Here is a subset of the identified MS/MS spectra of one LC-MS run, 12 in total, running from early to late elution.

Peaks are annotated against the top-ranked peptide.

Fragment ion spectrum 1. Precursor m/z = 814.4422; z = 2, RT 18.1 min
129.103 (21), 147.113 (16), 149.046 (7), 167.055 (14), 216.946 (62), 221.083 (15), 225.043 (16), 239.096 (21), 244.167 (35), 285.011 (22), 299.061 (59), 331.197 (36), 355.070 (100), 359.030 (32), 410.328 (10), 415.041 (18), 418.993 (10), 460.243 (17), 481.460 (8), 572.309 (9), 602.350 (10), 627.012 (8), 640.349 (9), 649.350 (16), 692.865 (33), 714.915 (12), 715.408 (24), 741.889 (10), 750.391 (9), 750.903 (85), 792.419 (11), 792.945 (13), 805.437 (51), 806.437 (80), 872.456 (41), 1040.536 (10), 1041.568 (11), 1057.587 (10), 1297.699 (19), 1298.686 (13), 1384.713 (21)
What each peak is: 129.103 [y1-H2O], 147.113 [y1], 244.167 [y2], 331.197 [y3], 460.243 [y4], 572.309 [b5], 640.349 [b13-H2O 2+], 649.350 [b13 2+], 692.865 [b14 2+], 805.437 [p-H2O 2+], 872.456 [b9], 1040.536 [b11], 1297.699 [b13], 1384.713 [b14]
Top hit: TSQVRAASAPAKESPK
Assignment confidence: fairly confident
Monoisotopic mass: 1626.8689 Da | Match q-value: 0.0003

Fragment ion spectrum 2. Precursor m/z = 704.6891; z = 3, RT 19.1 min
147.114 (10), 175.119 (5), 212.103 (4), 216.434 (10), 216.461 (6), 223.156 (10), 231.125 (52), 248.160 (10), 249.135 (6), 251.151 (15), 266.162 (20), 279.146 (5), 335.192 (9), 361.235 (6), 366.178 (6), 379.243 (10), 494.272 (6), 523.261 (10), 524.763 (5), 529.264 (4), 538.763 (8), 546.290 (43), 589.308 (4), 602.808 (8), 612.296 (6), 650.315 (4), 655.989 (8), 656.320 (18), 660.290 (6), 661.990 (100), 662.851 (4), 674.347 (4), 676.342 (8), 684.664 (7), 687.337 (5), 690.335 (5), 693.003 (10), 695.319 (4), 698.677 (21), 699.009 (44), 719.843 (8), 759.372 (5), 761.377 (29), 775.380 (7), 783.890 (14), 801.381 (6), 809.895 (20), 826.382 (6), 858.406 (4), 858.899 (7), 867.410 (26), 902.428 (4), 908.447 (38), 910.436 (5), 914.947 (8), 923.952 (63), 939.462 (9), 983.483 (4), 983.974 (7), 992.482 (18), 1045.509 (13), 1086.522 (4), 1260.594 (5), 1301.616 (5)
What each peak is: 147.114 [y1], 212.103 [PN internal], 223.156 [HL-CO internal], 248.160 [y2], 249.135 [b2-NH3], 251.151 [HL internal], 266.162 [b2], 335.192 [y3], 361.235 [b3-H2O], 366.178 [HLD internal], 379.243 [b3], 494.272 [b4], 523.261 [y9 2+], 529.264 [y5-NH3], 546.290 [y5], 602.808 [b10 2+], 661.990 [y17 3+], 674.347 [y6], 676.342 [b11 2+], 695.319 [y12 2+], 699.009 [p-NH3 3+], 759.372 [y13 2+], 761.377 [y7], 775.380 [b13-NH3 2+], 783.890 [b13 2+], 801.381 [y14-NH3 2+], 809.895 [y14 2+], 858.406 [y15-H2O 2+], 858.899 [y15-NH3 2+], 867.410 [y15 2+], 908.447 [y8], 914.947 [y16-H2O 2+], 923.952 [y16 2+], 983.483 [b17 2+], 983.974 [y17-NH3 2+], 992.482 [y17 2+], 1045.509 [y9], 1260.594 [y11]
Top hit: KHLDTKENTHFSQPNSTK
Assignment confidence: confident
Monoisotopic mass: 2111.0396 Da | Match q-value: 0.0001

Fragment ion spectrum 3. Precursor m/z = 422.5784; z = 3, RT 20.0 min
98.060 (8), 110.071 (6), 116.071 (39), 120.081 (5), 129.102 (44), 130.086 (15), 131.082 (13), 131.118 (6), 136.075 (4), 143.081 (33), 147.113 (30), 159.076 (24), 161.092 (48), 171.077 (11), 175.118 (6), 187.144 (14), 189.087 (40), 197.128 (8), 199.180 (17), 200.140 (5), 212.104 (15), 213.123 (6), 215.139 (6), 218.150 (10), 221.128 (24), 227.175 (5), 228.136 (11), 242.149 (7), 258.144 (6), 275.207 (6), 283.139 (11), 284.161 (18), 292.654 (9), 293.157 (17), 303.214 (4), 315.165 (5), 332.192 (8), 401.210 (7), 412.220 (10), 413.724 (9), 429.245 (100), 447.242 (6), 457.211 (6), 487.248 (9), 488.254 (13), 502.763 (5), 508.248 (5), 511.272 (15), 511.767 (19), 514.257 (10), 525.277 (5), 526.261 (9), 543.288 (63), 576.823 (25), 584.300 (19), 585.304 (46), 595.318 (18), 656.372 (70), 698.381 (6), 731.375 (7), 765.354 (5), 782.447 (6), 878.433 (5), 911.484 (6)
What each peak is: 110.071 [H immonium], 129.102 [y1-H2O], 130.086 [y1-NH3], 147.113 [y1], 199.180 [a2], 227.175 [b2], 275.207 [y2], 447.242 [y7-H2O 2+], 511.272 [y8-H2O 2+], 511.767 [y8-NH3 2+], 576.823 [y9 2+], 782.447 [y6], 878.433 [b7], 911.484 [y7]
Top hit: ILQEHEQIKK
Assignment confidence: confident
Monoisotopic mass: 1264.7139 Da | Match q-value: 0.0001

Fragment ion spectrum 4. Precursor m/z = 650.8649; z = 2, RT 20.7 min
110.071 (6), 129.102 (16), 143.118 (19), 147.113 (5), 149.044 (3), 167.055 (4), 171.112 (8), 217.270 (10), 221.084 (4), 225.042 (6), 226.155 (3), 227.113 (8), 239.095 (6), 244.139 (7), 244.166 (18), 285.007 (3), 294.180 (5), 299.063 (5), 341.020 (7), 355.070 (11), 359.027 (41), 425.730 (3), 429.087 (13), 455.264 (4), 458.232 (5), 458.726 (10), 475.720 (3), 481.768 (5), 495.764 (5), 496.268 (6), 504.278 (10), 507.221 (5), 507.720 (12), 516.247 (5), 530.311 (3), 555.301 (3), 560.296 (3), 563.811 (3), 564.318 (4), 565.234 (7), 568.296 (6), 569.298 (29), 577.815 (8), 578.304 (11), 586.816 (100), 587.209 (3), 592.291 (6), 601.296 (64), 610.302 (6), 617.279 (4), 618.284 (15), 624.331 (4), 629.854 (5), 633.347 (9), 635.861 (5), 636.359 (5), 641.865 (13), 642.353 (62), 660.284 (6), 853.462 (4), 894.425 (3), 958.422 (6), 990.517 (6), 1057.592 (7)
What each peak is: 110.071 [H immonium], 129.102 [y1-H2O], 147.113 [y1], 227.113 [b2-NH3], 244.139 [b2], 294.180 [y2], 495.764 [b9-NH3 2+], 496.268 [b9-NH3 2+ isotope], 504.278 [b9 2+], 530.311 [y4], 569.298 [b10-NH3 2+], 577.815 [b10 2+], 641.865 [p-H2O 2+], 642.353 [p-NH3 2+], 853.462 [b8-NH3], 990.517 [b9-NH3], 1057.592 [y9]
Top hit: SRGSNLRVHFK
Assignment confidence: fairly confident
Monoisotopic mass: 1299.7160 Da | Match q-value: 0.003

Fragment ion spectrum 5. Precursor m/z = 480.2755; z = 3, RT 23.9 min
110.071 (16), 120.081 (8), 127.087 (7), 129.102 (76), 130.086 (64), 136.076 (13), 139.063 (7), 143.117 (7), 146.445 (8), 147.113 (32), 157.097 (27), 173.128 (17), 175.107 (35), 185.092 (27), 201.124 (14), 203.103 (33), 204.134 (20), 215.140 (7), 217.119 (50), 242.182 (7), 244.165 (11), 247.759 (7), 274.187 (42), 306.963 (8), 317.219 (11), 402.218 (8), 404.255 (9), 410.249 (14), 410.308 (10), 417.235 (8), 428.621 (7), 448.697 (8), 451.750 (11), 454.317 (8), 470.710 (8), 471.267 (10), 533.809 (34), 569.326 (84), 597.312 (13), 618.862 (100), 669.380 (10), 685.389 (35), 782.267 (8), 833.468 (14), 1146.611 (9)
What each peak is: 110.071 [H immonium], 129.102 [y1-H2O], 130.086 [y1-NH3], 147.113 [y1], 173.128 [TV-CO internal], 175.107 [a2], 185.092 [b2-H2O], 201.124 [TV internal], 203.103 [b2], 204.134 [y2], 317.219 [y3], 404.255 [y4], 533.809 [y10 2+], 569.326 [y11 2+], 618.862 [y12 2+], 669.380 [y13 2+], 685.389 [y7-NH3]
Top hit: TTVAARHGLQSLGK
Assignment confidence: confident
Monoisotopic mass: 1437.8052 Da | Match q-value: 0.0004

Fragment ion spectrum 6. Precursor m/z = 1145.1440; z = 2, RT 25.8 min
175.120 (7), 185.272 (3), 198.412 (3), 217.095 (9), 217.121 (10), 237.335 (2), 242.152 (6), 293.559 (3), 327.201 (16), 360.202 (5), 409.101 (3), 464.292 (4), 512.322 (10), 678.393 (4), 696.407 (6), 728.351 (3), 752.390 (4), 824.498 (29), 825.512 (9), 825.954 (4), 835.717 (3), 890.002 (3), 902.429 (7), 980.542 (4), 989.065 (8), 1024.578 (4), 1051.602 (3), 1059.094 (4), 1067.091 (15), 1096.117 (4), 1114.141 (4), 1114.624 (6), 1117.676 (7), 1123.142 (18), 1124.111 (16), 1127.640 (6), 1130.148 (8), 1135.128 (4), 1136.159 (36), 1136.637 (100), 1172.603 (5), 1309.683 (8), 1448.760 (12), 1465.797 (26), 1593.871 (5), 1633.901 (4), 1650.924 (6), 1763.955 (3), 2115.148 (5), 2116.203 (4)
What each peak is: 175.120 [y1], 242.152 [b3], 360.202 [y3], 512.322 [PTKGK internal], 678.393 [b8-H2O], 696.407 [b8], 824.498 [b9], 825.954 [y16 2+], 890.002 [y17 2+], 980.542 [y19-NH3 2+], 989.065 [y19 2+], 1024.578 [y20 2+], 1117.676 [b12], 1136.159 [p-H2O 2+], 1136.637 [p-NH3 2+], 1172.603 [y11], 1448.760 [y14-NH3], 1465.797 [y14], 1593.871 [y15], 1633.901 [y16-NH3], 1650.924 [y16], 2115.148 [b22]
Top hit: AVAAPTKGKPPVPNSTVSARGQR
Assignment confidence: fairly confident
Monoisotopic mass: 2288.2713 Da | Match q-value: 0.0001

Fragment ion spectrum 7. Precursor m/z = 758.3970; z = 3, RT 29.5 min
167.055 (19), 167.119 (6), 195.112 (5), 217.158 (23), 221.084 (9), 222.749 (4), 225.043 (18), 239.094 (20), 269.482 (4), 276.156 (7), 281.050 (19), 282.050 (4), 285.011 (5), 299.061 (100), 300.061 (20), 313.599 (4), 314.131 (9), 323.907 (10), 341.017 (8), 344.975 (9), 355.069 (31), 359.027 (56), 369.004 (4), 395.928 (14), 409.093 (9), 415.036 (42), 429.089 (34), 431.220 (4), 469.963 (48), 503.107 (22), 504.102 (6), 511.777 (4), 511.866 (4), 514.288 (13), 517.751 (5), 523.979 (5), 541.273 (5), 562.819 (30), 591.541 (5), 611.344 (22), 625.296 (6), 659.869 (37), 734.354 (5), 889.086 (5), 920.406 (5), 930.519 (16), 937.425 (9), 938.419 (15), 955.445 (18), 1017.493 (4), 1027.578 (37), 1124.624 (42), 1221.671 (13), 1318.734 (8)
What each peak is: 276.156 [y2], 314.131 [PTD internal], 514.288 [y9 2+], 517.751 [b9-H2O 2+], 562.819 [y10 2+], 611.344 [y11 2+], 625.296 [b5-NH3], 659.869 [y12 2+], 930.519 [y8], 937.425 [b8-H2O], 938.419 [b8-NH3], 955.445 [b8], 1027.578 [y9], 1124.624 [y10], 1221.671 [y11], 1318.734 [y12]
Top hit: QKEQQPTDPPPPPTNLKTEK
Assignment confidence: fairly confident
Monoisotopic mass: 2272.1699 Da | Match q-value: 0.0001

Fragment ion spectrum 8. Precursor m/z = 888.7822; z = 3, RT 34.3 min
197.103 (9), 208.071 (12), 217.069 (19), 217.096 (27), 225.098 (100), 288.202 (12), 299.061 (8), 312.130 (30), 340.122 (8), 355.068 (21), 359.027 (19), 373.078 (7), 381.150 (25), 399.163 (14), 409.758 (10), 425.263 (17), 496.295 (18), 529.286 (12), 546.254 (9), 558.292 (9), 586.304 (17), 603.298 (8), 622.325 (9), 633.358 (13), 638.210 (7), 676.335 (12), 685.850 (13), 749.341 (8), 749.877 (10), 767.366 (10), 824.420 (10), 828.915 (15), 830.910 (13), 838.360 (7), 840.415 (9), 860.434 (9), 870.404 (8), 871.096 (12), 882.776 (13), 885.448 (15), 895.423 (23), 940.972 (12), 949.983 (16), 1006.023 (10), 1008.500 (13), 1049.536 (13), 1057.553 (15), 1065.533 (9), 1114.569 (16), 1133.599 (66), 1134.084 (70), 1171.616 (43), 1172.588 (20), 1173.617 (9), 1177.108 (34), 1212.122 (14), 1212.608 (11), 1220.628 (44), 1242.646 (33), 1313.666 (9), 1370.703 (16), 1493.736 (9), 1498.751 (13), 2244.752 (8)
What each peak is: 197.103 [a2], 225.098 [b2], 288.202 [y2], 312.130 [b3], 381.150 [b4-H2O], 399.163 [b4], 425.263 [y3], 496.295 [y4], 529.286 [y9 2+], 586.304 [y11 2+], 603.298 [b13-H2O 2+], 633.358 [y5], 676.335 [b15 2+], 685.850 [y14 2+], 749.877 [y16 2+], 767.366 [b8], 828.915 [y18 2+], 882.776 [p-H2O 3+], 885.448 [y19 2+], 895.423 [b9], 940.972 [y20-NH3 2+], 1006.023 [y21 2+], 1008.500 [b10], 1049.536 [y22 2+], 1057.553 [y9], 1065.533 [b11], 1114.569 [y10], 1133.599 [y24 2+], 1171.616 [y11], 1177.108 [y25 2+], 1212.122 [y26-NH3 2+], 1220.628 [y26 2+], 1242.646 [y12], 1313.666 [y13], 1370.703 [y14], 1493.736 [b17], 1498.751 [y16]
Top hit: SHSSPASLQLGTGAGAAGGPAQQHAHLR
Assignment confidence: confident
Monoisotopic mass: 2663.3277 Da | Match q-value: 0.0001

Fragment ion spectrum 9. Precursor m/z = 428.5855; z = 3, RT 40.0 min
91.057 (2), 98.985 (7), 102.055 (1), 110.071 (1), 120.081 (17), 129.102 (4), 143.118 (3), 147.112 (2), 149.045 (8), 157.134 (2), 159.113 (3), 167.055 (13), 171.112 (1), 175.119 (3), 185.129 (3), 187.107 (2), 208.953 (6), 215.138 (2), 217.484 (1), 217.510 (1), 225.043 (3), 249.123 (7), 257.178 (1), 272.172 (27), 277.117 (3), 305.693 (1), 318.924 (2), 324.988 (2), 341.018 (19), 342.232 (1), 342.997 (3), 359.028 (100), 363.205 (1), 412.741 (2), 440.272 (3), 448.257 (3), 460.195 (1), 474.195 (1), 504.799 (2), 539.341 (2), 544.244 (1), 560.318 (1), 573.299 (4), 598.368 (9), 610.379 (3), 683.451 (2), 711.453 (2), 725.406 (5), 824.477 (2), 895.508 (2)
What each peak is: 143.118 [a2], 171.112 [b2], 175.119 [y1], 272.172 [y2], 440.272 [b9-H2O 2+], 573.299 [y5], 598.368 [b6], 711.453 [b7]
Top hit: VARTIGISVDPR
Assignment confidence: fairly confident
Monoisotopic mass: 1282.7357 Da | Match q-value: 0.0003
Probable second peptide in the scan: FELAVDAVHRK, 3+, precursor 428.91. Ions: 147.112 [y1], 277.117 [b2], 539.341 [y4], 610.379 [y5], 725.406 [y6], 824.477 [y7], 895.508 [y8]

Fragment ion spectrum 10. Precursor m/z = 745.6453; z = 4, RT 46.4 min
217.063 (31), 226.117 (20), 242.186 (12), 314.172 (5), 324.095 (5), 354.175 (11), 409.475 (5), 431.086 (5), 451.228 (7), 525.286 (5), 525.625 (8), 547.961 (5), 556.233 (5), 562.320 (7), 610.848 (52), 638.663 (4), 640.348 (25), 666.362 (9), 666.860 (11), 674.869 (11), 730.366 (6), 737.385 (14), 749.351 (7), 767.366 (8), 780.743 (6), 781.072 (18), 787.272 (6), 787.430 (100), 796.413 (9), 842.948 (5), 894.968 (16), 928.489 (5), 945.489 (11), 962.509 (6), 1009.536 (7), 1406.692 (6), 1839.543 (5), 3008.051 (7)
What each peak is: 226.117 [PQ internal], 242.186 [LK internal], 354.175 [PQQ internal], 451.228 [QPPQ internal], 525.286 [y14 3+], 525.625 [y14 3+ isotope], 562.320 [y10 2+], 610.848 [y11 2+], 640.348 [b5], 666.362 [y12-NH3 2+], 666.860 [y12-NH3 2+ isotope], 674.869 [y12 2+], 780.743 [y21 3+], 787.430 [y14 2+], 842.948 [y15-NH3 2+], 894.968 [y16 2+], 945.489 [y17 2+], 962.509 [b8], 1009.536 [y18 2+], 1406.692 [b12]
Top hit: (ac)-MLKPQPPQQTSQPQQPPPTQQAVARR
Assignment confidence: fairly confident
Monoisotopic mass: 2978.5509 Da | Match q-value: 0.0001

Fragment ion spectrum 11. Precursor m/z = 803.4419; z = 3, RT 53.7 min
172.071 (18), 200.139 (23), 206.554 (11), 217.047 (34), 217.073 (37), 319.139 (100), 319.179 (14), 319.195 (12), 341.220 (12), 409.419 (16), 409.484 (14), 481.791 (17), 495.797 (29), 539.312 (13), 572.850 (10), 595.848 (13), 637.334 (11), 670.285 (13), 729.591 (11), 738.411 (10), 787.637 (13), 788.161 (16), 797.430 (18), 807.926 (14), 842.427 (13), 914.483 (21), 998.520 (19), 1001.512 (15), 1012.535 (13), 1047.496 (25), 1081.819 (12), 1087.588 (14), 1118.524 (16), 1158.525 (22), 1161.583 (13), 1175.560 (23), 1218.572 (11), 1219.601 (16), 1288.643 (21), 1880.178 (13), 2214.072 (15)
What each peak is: 200.139 [y2-H2O], 319.195 [y3], 495.797 [b9 2+], 539.312 [b10 2+], 595.848 [b11 2+], 797.430 [p-H2O 3+], 807.926 [b15 2+], 842.427 [y16 2+], 914.483 [b17 2+], 998.520 [y9], 1087.588 [b20-NH3 2+], 1161.583 [y10]
Top hit: LIRDKVAGHSLGYGFVNYVTAK
Assignment confidence: fairly confident
Monoisotopic mass: 2407.3012 Da | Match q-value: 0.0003

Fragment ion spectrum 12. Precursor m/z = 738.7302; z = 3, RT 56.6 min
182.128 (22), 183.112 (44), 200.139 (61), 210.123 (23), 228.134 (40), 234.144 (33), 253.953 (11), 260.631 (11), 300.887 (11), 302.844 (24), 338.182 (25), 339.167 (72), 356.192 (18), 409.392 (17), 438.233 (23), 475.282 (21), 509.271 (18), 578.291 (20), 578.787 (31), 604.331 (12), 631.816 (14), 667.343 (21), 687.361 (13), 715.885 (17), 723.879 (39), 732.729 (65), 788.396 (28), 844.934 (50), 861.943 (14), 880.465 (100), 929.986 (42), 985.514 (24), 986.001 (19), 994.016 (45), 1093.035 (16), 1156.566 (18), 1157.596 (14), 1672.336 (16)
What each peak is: 200.139 [a2], 210.123 [b2-H2O], 228.134 [b2], 234.144 [y2], 338.182 [b3-H2O], 339.167 [b3-NH3], 356.192 [b3], 438.233 [b4-NH3], 475.282 [y4], 509.271 [b5-NH3], 604.331 [y5], 723.879 [y13 2+], 732.729 [p-H2O 3+], 788.396 [y14 2+], 844.934 [y15 2+], 861.943 [b16-NH3 2+], 880.465 [y16 2+], 929.986 [y17 2+], 985.514 [y18-NH3 2+], 994.016 [y18 2+]
Top hit: QVQVALETAQRSAEVELQSK
Assignment confidence: fairly confident
Monoisotopic mass: 2213.1652 Da | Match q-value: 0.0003

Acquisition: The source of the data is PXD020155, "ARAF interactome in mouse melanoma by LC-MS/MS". Material from Mus musculus was analysed. The proteins had been digested by trypsin. Instrument = Q Exactive HF-X; fragmentation = HCD.